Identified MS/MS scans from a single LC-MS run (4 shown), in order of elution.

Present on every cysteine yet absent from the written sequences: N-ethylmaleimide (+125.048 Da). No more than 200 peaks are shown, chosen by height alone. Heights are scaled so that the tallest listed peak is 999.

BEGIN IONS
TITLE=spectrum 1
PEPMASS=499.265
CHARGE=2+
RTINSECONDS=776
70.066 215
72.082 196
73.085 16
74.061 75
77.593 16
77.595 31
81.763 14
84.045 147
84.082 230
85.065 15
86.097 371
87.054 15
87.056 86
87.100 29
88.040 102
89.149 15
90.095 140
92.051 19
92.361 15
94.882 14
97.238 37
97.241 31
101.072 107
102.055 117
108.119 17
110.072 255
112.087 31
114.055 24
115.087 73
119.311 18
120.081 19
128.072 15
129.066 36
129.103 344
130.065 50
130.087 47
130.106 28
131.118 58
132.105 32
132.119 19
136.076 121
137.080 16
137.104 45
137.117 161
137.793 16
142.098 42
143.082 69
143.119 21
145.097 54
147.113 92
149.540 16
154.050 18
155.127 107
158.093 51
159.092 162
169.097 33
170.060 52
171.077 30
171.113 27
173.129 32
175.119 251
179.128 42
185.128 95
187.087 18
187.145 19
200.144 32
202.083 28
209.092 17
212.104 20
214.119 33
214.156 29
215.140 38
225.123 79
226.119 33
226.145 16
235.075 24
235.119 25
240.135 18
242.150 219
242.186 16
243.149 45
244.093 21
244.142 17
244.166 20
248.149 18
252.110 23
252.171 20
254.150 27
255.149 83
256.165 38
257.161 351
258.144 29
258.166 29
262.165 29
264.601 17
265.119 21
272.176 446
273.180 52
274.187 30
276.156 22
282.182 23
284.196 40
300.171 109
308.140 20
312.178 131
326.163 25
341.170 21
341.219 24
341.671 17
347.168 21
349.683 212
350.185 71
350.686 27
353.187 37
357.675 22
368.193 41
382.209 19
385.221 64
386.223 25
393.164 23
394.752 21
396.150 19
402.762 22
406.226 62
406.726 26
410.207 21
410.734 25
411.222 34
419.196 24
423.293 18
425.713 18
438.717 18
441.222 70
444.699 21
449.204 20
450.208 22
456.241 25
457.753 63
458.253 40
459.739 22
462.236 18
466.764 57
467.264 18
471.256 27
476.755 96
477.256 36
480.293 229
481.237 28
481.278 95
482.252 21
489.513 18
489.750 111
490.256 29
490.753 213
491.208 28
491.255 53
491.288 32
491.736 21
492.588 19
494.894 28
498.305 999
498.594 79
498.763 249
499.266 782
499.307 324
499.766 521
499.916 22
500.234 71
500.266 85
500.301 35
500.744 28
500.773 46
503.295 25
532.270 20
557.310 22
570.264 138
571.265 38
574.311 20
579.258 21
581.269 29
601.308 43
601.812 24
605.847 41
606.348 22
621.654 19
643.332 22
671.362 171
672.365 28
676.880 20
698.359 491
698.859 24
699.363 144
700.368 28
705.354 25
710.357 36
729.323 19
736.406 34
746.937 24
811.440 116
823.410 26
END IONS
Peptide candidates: {"WIKEEHR": "confident"}
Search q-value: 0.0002
Protein match: Small ribosomal subunit protein mS39 (Ptcd3, A1Z9A8)
Measured neutral mass: 996.515 Da
Explained peaks: 84.045 [imm(E-18)]; 84.082 [imm(K-17)]; 86.097 [imm(L/I)]; 87.100 [imm(L/I)+i]; 102.055 [imm(E)]; 110.072 [imm(H)]; 112.087 [imm(R-17)]; 158.093 [y1-17]; 159.092 [imm(W)]; 175.119 [y1]; 272.176 [a2]; 273.180 [a2+i]; 300.171 [b2]; 312.178 [y2]; 341.170 [y5-17^2]; 341.671 [y5-17^2+i]; 349.683 [y5^2]; 350.185 [y5^2+i]; 350.686 [y5^2+2i]; 396.150 [internal EEH]; 406.226 [y6^2]; 406.726 [y6^2+i]; 441.222 [y3]; 490.753 [prec-17^2]; 491.255 [prec-17^2+i]; 499.266 [prec^2]; 499.766 [prec^2+i]; 500.266 [prec^2+2i]; 500.773 [prec^2+3i]; 557.310 [b4]; 570.264 [y4]; 571.265 [y4+i]; 698.359 [y5]; 699.363 [y5+i]; 700.368 [y5+2i]; 811.440 [y6]; 823.410 [b6]

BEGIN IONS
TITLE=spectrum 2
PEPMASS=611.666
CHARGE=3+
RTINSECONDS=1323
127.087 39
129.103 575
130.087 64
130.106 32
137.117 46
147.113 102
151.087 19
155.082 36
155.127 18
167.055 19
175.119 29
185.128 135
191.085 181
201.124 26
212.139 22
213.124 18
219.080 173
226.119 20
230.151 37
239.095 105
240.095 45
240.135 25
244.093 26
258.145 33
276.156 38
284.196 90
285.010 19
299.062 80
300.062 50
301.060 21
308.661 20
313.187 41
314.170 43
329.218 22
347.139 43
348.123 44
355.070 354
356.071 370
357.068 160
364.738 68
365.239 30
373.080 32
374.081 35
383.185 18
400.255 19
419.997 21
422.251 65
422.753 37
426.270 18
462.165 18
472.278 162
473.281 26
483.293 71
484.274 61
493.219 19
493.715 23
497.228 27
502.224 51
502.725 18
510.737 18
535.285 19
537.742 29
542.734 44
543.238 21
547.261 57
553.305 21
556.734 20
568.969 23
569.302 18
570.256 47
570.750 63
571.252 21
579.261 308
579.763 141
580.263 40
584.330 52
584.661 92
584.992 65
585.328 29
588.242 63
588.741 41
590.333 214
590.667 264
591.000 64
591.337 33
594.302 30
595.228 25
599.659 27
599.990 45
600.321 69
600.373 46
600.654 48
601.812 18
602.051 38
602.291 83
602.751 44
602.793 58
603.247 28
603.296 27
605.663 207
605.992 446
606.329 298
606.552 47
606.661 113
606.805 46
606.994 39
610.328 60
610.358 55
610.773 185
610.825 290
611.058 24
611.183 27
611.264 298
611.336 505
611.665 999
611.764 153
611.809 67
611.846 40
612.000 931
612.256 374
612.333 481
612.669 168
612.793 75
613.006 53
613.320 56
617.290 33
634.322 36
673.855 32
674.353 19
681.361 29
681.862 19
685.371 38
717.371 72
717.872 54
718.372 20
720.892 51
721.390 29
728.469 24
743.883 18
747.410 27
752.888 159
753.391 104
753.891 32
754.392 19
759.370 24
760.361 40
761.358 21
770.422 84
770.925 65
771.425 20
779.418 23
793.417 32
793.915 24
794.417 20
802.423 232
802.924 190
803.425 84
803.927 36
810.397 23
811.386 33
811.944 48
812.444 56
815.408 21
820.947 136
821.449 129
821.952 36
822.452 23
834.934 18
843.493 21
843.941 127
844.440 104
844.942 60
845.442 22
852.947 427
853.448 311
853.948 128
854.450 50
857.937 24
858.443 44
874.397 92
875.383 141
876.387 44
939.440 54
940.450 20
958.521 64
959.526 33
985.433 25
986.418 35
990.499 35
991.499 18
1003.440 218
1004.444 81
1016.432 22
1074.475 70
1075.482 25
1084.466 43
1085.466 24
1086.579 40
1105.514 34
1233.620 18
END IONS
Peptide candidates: {"KTVASM(+15.99)IQDDKKPVEK": "confident"}
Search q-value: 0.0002
Protein match: Signal recognition particle receptor subunit alpha homolog (SrpRalpha, Q9U5L1)
Measured neutral mass: 1831.976 Da
Explained peaks: 129.103 [y1-18]; 130.087 [y1-17]; 130.106 [y1-18+i]; 147.113 [y1]; 212.139 [b2-18]; 213.124 [b2-17]; 230.151 [b2]; 258.145 [y2-18]; 276.156 [y2]; 308.661 [b6-18^2]; 329.218 [b3]; 364.738 [y6^2]; 365.239 [y6^2+i]; 400.255 [b4]; 422.251 [y7^2]; 422.753 [y7^2+i]; 472.278 [y4]; 473.281 [y4+i]; 535.285 [y9-17^2]; 568.969 [y15^3]; 569.302 [y15^3+i]; 590.333 [prec-64^3]; 590.667 [prec-64^3+i]; 591.000 [prec-64^3+2i]; 591.337 [prec-64^3+3i]; 600.373 [y5]; 605.663 [prec-18^3]; 605.992 [prec-17^3]; 606.329 [a6]; 611.665 [prec^3]; 634.322 [b6]; 673.855 [y11^2]; 674.353 [y11^2+i]; 681.361 [b12^2]; 681.862 [b12^2+i]; 685.371 [y12-64^2]; 717.371 [y12^2]; 717.872 [y12^2+i]; 718.372 [y12^2+2i]; 720.892 [y13-64^2]; 721.390 [y13-64^2+i]; 728.469 [y6]; 743.883 [y13-18^2]; 747.410 [b7]; 752.888 [y13^2]; 753.391 [y13^2+i]; 753.891 [y13^2+2i]; 754.392 [y13^2+3i]; 770.422 [b14-18^2]; 770.925 [b14-18^2+i]; 771.425 [b14-18^2+2i]; 779.418 [b14^2]; 793.417 [y14-18^2]; 793.915 [y14-18^2+i]; 794.417 [y14-18^2+2i]; 802.423 [y14^2]; 802.924 [y14^2+i]; 803.425 [y14^2+2i]; 803.927 [y14^2+3i]; 820.947 [y15-64^2]; 821.449 [y15-64^2+i]; 821.952 [y15-64^2+2i]; 822.452 [y15-64^2+3i]; 834.934 [b15-18^2]; 843.493 [y7]; 843.941 [b15^2]; 844.440 [b15^2+i]; 844.942 [b15^2+2i]; 845.442 [b15^2+3i]; 852.947 [y15^2]; 853.448 [y15^2+i]; 853.948 [y15^2+2i]; 854.450 [y15^2+3i]; 858.443 [b8-17]; 958.521 [y8]; 959.526 [y8+i]; 990.499 [b9]; 991.499 [b9+i]; 1086.579 [y9]; 1105.514 [b10]; 1233.620 [b11]

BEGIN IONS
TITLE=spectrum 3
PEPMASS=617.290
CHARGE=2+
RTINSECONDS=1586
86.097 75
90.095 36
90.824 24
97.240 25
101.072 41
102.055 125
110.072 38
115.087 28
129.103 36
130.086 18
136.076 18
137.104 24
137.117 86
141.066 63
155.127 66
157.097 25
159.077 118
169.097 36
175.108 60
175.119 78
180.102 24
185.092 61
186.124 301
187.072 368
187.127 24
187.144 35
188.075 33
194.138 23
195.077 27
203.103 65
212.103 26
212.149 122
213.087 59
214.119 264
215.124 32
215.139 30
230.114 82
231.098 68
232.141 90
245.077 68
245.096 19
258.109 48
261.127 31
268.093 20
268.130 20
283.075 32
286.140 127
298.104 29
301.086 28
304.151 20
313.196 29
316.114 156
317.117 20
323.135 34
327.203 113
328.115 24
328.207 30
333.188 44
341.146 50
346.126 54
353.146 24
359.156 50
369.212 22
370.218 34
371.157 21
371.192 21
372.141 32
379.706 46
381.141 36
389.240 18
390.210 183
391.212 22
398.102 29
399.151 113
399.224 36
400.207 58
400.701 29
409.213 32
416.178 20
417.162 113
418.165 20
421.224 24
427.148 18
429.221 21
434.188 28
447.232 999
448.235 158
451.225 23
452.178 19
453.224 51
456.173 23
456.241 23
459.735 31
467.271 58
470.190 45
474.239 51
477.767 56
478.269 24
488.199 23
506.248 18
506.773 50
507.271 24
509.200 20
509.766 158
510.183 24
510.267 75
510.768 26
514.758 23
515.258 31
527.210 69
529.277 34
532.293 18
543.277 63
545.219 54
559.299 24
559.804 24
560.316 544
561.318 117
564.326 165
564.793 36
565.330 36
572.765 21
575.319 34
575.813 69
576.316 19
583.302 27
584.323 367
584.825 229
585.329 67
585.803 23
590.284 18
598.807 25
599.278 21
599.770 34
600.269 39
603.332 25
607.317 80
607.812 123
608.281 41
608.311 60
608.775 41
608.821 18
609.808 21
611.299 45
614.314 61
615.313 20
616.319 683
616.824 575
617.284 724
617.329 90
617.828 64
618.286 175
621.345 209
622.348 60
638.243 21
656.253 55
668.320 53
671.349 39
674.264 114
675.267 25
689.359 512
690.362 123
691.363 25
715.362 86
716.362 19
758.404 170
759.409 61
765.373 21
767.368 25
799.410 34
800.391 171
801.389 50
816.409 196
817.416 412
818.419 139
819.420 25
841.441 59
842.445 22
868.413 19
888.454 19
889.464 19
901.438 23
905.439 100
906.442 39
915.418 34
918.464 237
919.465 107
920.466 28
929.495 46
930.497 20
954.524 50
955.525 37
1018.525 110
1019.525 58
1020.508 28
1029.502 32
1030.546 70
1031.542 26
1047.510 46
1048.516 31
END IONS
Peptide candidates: {"ADETQEIGGTGR": "confident"}
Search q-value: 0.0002
Protein match: PTB domain-containing adapter protein ced-6 (ced-6, Q7JUY7)
Measured neutral mass: 1232.565 Da
Explained peaks: 86.097 [imm(L/I)]; 101.072 [imm(Q)]; 102.055 [imm(E)]; 159.077 [a2]; 175.119 [y1]; 187.072 [b2]; 188.075 [b2+i]; 203.103 [internal ET-28]; 212.103 [internal TQ-18]; 213.087 [internal ET-18]; 230.114 [internal TQ]; 231.098 [internal ET]; 232.141 [y2]; 245.077 [internal DE]; 258.109 [internal QE]; 298.104 [b3-18]; 316.114 [b3]; 317.117 [b3+i]; 328.115 [internal DET-18]; 333.188 [y3]; 341.146 [internal ETQ-18]; 346.126 [internal DET]; 359.156 [internal ETQ]; 371.192 [internal QEI]; 390.210 [y4]; 391.212 [y4+i]; 399.151 [b4-18]; 400.207 [y8-18^2]; 400.701 [y8-17^2]; 409.213 [y8^2]; 417.162 [b4]; 418.165 [b4+i]; 429.221 [y5-18]; 447.232 [y5]; 448.235 [y5+i]; 451.225 [y9-17^2]; 459.735 [y9^2]; 488.199 [internal ETQE]; 527.210 [b5-18]; 545.219 [b5]; 560.316 [y6]; 561.318 [y6+i]; 572.765 [y11-18^2]; 608.281 [prec-18^2]; 656.253 [b6-18]; 671.349 [y7-18]; 674.264 [b6]; 675.267 [b6+i]; 689.359 [y7]; 690.362 [y7+i]; 691.363 [y7+2i]; 799.410 [y8-18]; 800.391 [y8-17]; 801.389 [y8-17+i]; 817.416 [y8]; 818.419 [y8+i]; 819.420 [y8+2i]; 901.438 [y9-17]; 918.464 [y9]; 919.465 [y9+i]; 920.466 [y9+2i]; 1029.502 [y10-18]; 1047.510 [y10]; 1048.516 [y10+i]

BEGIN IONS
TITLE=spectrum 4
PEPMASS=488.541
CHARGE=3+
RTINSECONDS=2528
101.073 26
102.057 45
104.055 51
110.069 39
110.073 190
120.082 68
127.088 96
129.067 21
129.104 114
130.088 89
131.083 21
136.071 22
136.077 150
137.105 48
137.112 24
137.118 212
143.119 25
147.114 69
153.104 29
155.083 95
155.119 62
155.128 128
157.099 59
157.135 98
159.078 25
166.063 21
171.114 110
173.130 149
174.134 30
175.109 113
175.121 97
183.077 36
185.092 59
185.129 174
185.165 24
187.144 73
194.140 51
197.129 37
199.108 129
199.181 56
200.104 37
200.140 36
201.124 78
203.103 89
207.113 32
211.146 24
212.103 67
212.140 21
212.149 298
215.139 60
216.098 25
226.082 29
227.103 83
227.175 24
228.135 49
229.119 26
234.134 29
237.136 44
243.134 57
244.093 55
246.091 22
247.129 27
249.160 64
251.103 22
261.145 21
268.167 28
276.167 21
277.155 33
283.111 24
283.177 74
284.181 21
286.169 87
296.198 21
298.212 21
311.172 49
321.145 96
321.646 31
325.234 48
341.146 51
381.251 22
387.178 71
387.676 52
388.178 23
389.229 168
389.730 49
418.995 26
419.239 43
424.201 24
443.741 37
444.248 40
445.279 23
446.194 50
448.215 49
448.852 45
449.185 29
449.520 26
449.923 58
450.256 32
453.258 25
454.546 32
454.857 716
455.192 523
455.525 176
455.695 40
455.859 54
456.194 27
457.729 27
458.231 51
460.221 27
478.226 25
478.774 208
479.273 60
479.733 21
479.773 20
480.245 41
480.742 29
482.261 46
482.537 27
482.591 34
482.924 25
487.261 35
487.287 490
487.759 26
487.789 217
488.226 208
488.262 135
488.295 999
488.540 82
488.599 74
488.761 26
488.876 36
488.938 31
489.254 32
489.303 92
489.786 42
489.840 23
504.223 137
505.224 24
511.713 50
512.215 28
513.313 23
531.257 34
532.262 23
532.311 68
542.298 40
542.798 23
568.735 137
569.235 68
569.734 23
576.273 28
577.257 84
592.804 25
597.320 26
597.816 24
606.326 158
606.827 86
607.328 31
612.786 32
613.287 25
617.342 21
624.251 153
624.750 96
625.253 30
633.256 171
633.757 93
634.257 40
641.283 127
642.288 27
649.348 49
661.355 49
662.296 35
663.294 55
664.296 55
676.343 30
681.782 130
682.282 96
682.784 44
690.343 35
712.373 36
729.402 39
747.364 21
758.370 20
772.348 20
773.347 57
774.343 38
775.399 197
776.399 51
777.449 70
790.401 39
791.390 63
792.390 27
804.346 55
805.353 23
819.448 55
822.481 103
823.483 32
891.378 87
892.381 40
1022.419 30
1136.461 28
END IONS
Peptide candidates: {"TPENMSYHCTR": "confident"}
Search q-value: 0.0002
Measured neutral mass: 1462.601 Da
Explained peaks: 102.057 [imm(E)]; 104.055 [imm(M)]; 110.073 [imm(H)]; 136.077 [imm(Y)]; 171.114 [a2]; 175.121 [y1]; 199.108 [b2]; 276.167 [y2]; 321.145 [y4^2]; 321.646 [y4^2+i]; 341.146 [internal PEN]; 446.194 [y6^2]; 454.857 [y10^3]; 455.192 [y10^3+i]; 455.525 [y10^3+2i]; 455.859 [y10^3+3i]; 482.537 [prec-18^3]; 488.540 [prec^3]; 488.876 [prec^3+i]; 504.223 [y3]; 505.224 [y3+i]; 511.713 [y7^2]; 512.215 [y7^2+i]; 568.735 [y8^2]; 569.235 [y8^2+i]; 569.734 [y8^2+2i]; 624.251 [y4-17]; 625.253 [y4-17+i]; 633.256 [y9^2]; 633.757 [y9^2+i]; 634.257 [y9^2+2i]; 641.283 [y4]; 642.288 [y4+i]; 681.782 [y10^2]; 682.282 [y10^2+i]; 682.784 [y10^2+2i]; 804.346 [y5]; 805.353 [y5+i]; 891.378 [y6]; 892.381 [y6+i]; 1022.419 [y7]; 1136.461 [y8]

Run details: The material is from Drosophila melanogaster. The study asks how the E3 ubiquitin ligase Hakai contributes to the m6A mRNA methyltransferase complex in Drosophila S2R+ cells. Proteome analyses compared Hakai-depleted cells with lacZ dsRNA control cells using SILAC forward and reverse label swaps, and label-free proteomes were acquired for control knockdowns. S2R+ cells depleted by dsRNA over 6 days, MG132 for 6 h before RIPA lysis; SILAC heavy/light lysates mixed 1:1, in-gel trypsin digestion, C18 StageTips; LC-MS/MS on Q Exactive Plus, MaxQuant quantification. Sample details: strain: S2R+; material: cells; silac mix: Hakai knockdown (heavy) vs lacZ control knockdown (light), forward. Digestion of the proteins employed trypsin. Fragmentation was carried out by HCD, with Q Exactive Plus as the instrument.